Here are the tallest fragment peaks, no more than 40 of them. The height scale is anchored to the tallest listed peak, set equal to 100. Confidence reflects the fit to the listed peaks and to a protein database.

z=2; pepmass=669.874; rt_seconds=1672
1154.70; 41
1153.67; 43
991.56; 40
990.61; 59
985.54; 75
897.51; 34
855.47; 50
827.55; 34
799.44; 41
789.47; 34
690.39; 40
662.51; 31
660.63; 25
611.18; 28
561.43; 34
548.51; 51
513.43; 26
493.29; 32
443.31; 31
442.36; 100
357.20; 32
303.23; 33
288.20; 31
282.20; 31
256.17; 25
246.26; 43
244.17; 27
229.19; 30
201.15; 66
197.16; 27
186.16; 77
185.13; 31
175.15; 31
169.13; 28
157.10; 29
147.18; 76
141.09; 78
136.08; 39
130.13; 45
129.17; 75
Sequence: [+57.0215]-KYYSNLAPVVK (0.80); K[+57.0215]YYSNLAPVVK (0.05)
Same sequence; the site is what is uncertain.
From protein: Failed axon connections protein (A0A913XQ18)
Neutral mass: 1337.733 Da
Fragment matches (first sequence): 147.18 is y1; 246.26 is y2; 442.36 is y4; 513.43 is y5; 827.55 is y8; 990.61 is y9; 1153.67 is y10; 186.16 is b1; 357.20 is b5(2+); 897.51 is b7; 129.17 is y1-H2O; 229.19 is y2-NH3; 660.63 is p-H2O(2+); 136.08 is imm Y; 443.31 is y4 M+1; 991.56 is y9 M+1

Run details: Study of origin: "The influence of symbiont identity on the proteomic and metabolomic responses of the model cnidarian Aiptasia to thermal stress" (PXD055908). Sample origin: Exaiptasia diaphana. Sample details: material: host tissue fraction (symbionts removed). Protease: trypsin. Instrument and fragmentation method: Orbitrap Fusion Lumos, HCD. Fragment tolerance: 0.5 m/z.